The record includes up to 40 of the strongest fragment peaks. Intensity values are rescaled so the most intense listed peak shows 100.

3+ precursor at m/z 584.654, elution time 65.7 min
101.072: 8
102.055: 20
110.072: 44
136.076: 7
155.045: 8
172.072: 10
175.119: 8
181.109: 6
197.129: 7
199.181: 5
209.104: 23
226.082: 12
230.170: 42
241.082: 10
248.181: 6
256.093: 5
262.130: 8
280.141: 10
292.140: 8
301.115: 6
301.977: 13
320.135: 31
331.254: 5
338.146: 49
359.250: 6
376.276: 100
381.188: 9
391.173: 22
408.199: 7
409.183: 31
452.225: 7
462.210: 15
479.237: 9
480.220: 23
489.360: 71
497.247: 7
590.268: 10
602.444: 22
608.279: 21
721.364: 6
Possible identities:
#1 EAHAAQLGNEELIK(+229.16) (prob. 0.99)
Mods: a TMT 6/10/11-plex tag on K14
Molecular formula: C73[13C]4H127N20[15N]O25
Explained intensity: 84%
Bond coverage: 8 of 13
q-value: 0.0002
Protein match: Proteasome assembly chaperone 2 (Dmel\CG12321, Q9VEC2)
Position in protein: 143-156
Neutral mass: 1750.940 Da
Order not fixed by the main ion series: E1-H3, G8-E11
Labelled peaks: Imm-Q = 101.072, a1 = 102.055, Imm-H = 110.072, int GN = 172.072, int AH-CO = 181.109, int AH = 209.104, intact tag = 230.170, int AHA = 280.141, int GNE = 301.115, b3-H2O = 320.135, b3 = 338.146, y1-NH3 = 359.250, y1 = 376.276, a4 = 381.188, b4-H2O = 391.173, int HAAQ = 408.199, b4 = 409.183, a5 = 452.225, b5-H2O = 462.210, b5 = 480.220, y2 = 489.360, b6-H2O = 590.268, y3 = 602.444, b6 = 608.279, b7 = 721.364

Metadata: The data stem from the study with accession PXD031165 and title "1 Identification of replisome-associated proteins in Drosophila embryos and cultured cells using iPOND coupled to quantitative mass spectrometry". In terms of species, the sample is from Drosophila melanogaster. Sample details: material: whole embryos; time: 3-5 h after egg laying (post-MZT); extract: iPOND streptavidin pull-down of EdU-labelled nascent chromatin; multiplexed conditions: EdU pulse and thymidine chase replicates. Peptides were produced with trypsin as the protease. The peptide ions were fragmented by HCD.